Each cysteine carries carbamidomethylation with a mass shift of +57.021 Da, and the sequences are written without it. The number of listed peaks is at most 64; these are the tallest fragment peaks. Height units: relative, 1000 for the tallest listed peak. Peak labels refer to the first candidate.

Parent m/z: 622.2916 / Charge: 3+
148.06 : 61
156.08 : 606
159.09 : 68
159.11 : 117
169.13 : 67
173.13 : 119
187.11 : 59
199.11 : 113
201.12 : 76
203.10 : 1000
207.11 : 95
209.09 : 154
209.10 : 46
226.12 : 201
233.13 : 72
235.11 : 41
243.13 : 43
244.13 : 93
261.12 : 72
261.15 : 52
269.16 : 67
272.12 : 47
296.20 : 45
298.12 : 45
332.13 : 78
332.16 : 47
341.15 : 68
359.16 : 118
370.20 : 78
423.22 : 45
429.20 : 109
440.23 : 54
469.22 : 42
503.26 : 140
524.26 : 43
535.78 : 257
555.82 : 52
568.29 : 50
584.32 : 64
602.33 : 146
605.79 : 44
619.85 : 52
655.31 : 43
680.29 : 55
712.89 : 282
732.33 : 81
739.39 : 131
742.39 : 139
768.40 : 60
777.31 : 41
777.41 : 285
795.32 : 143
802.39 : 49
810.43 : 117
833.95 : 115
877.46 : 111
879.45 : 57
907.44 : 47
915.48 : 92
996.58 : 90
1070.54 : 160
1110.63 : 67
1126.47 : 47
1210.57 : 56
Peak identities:
156.08  y1 +H
269.16  y2 +L
503.26  y4 +SF
602.33  y5 +V
739.39  y6 +H
370.20  y6^2
810.43  y7 +A
1070.54  y9 +PY
535.78  y9^2
244.13  b2 +DK
359.16  b3 +D
680.29  b6 +SFS
795.32  b7 +D
1126.47  b10 +PYA
584.32  y5-H2O
226.12  b2-H2O
341.15  b3-H2O
777.31  b7-H2O
332.16  int(PYA)
469.22  int(PYAH)
568.29  int(PYAHV)
Peptide candidates: {"DKDSFSDPYAHVSFLH": 0.99}
Molecular formula: C85H117N21O27
Mass error: +5.5 ppm
Share of listed intensity explained: 38%
Backbone bonds with an ion: 10 of 15
Protein match: Myoferlin (Myof, Q69ZN7)
Protein's organism: Mus musculus
Residues whose order the peaks leave open: D1-K2, S4-S6, P8-Y9, S13-F14

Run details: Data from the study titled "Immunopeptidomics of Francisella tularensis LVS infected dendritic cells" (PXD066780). Peptides analyzed as is, no protease digest. Spectrometer: Q Exactive.